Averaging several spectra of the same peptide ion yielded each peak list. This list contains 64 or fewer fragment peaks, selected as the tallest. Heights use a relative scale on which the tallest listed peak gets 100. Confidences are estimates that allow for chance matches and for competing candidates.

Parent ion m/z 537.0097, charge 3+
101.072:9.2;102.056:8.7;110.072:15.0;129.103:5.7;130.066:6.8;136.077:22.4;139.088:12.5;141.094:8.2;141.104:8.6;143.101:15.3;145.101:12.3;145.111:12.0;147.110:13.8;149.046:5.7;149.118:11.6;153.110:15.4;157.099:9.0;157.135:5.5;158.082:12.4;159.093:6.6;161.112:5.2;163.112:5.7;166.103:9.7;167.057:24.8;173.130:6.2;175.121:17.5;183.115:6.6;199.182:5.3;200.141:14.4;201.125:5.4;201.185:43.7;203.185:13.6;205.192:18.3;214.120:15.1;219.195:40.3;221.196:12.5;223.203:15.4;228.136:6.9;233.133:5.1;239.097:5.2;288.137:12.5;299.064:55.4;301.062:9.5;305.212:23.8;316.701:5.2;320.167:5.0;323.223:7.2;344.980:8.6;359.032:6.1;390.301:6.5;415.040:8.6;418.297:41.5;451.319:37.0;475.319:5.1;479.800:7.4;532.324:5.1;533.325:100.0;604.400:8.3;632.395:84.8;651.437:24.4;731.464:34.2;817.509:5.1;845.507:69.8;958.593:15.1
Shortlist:
#1 (itraq8)-LDVVNLISK(itraq8) (confidence 99%)
Mods: an iTRAQ 8-plex tag on the N-terminus and an iTRAQ 8-plex tag on K9 | Molecular formula: C59[13C]14H129N17[15N]2O20 | Theoretical neutral mass: 1608.0072 Da | Cleavages seen: 7 of 8 | Protein: Trehalose-6-phosphate hydrolase (treC, P28904) | Location: 199-207 | Protein's organism: Escherichia coli
Fragment assignments:
305.212	tag ion
390.301	a1
418.297	b1
451.319	y1
533.325	b2
604.400	a3
632.395	b3
651.437	y3
731.464	b4
817.509	a5
845.507	b5
958.593	b6

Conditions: Species of origin: Escherichia coli. Ions fragmented via HCD.